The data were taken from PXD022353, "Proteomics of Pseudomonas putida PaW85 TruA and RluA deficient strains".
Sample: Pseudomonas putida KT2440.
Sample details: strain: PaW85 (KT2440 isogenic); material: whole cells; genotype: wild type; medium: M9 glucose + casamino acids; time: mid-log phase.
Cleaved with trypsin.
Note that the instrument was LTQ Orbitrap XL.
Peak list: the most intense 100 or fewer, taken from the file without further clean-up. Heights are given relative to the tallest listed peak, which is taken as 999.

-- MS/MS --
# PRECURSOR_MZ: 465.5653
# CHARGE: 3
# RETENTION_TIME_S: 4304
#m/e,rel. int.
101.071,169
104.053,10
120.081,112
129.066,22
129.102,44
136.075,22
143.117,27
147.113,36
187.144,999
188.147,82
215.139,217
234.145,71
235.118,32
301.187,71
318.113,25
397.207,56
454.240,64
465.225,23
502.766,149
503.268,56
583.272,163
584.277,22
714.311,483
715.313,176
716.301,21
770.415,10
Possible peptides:
  GAFDPHNQLNPGK - high, 90%
Precursor error: +0.1 ppm | Intensity explained: 23% | Bond coverage: 6 of 12 | From protein: D-2-hydroxyglutarate dehydrogenase (ydiJ, Q88EH0)
Fragment annotation:
a(2)	101.07
imm F	120.08
b(2)	129.07
y(1)-H2O	129.10
y(1)	147.11
y(3)	301.19
y(8)++	454.24
y(9)++	502.77
y(9)++ isotope	503.27
y(7)	770.42